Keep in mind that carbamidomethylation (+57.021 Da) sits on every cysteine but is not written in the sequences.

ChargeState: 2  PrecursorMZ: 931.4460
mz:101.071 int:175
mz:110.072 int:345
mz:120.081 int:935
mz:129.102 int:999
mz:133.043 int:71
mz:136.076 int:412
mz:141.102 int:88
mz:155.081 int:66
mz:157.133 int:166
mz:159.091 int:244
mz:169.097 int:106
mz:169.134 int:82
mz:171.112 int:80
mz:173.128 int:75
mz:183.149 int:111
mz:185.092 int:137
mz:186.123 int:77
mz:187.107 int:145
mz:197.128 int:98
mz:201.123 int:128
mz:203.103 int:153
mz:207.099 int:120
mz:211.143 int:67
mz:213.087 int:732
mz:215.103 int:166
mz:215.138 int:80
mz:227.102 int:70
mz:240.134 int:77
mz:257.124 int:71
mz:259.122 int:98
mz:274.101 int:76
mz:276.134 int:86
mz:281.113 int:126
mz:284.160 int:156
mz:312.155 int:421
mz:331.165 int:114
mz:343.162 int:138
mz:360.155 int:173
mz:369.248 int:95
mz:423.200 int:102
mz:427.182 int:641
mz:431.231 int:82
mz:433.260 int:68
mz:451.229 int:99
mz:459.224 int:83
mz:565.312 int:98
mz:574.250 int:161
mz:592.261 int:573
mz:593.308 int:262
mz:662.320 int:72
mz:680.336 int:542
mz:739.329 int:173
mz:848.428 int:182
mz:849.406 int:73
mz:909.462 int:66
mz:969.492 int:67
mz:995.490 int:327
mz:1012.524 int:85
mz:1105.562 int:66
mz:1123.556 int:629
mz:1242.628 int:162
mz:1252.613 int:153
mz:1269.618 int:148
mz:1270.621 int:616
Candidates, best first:
- DVQLHSPAFQFPDVDF	near certain
PTMs: none
Monoisotopic mass: 1860.8683 Da
Error: +4.9 ppm
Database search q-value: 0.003
Protein: Clusterin (Clu, Q06890)
Protein positions: 258-273
Taxon: Mus musculus
Precursor neutral mass: 1860.877 Da
Peak labels: 281.113 -> y2 +DF | 592.261 -> y5 +PDV | 739.329 -> y6 +F | 215.103 -> b2 +DV | 343.162 -> b3 +Q | 593.308 -> b5 +LH | 680.336 -> b6 +S | 848.428 -> b8 +PA | 995.490 -> b9 +F | 1123.556 -> b10 +Q | 1270.621 -> b11 +F | 574.250 -> y5-H2O | 662.320 -> b6-H2O | 1252.613 -> b11-H2O | 187.107 -> a2 | 565.312 -> a5 | 1242.628 -> a11 | 141.102 -> int(PA-CO) | 169.097 -> int(PA) | 185.092 -> int(SP) | 213.087 -> int(PD) | 276.134 -> int(FQ) | 312.155 -> int(PDV) | 360.155 -> int(FPD) | 423.200 -> int(FQF) | 427.182 -> int(PDVD) | 459.224 -> int(FPDV) | 101.071 -> imm. Q | 110.072 -> imm. H | 120.081 -> imm. F

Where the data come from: The origin of the sample is Mus musculus. Which protease was used? None; the peptides were measured undigested. The instrument in this experiment was Q Exactive.